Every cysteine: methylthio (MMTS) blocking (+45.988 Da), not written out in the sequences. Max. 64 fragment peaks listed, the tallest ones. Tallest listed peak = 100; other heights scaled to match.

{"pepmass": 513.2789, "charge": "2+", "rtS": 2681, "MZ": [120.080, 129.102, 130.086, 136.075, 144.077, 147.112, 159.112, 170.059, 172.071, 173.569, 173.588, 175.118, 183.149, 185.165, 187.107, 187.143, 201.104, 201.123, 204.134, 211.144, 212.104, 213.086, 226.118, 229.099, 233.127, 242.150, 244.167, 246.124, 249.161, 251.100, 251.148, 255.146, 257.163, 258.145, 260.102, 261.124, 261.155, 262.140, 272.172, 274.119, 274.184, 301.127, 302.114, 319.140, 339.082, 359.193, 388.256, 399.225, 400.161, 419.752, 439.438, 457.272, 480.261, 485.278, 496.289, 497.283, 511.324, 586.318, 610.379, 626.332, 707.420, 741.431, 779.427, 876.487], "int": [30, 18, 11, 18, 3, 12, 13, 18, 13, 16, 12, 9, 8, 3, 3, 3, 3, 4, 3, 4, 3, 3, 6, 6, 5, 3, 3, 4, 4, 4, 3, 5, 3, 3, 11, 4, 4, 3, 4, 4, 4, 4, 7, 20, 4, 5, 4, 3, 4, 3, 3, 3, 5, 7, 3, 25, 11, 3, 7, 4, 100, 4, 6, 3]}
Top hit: NGFPLPQPR 0.99
Monoisotopic mass: 1024.5454 Da
Error: -2.1 ppm
Explained intensity: 46%
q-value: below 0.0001
From protein: Lactoperoxidase (Lpo, Q5SW46)
Peak identities: {"Imm-F": 120.08, "a2+": 144.08, "b2+": 172.07, "y1+": 175.12, "internal PL-CO": 183.15, "internal PL": 211.14, "internal PQ": 226.12, "y2-NH3+": 255.15, "y2+": 272.17, "b3-H2O+": 301.13, "b3-NH3+": 302.11, "b3+": 319.14, "y4-NH3+": 480.26, "y4+": 497.28, "b6+": 626.33, "y6+": 707.42}

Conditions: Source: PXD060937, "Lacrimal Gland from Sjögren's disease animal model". organism=Mus musculus. Lacrimal glands lysed in 8 M urea buffer, sonicated; 200 µg protein digested with trypsin/Lys-C on S-Trap; nanoLC (C18, 120 min gradient) on Orbitrap Fusion, DDA top-20 HCD, label-free quantitation. Sample conditions: material: lacrimal gland; strain: NOR/LtJ (NOD-derived); health: Sjögren's disease model (dry eye); time: 38 weeks of age; extract: urea lysate, S-Trap tryptic digest. The digest was prepared with trypsin. The fragmentation method was HCD, and the measurements were made on Orbitrap Fusion ETD.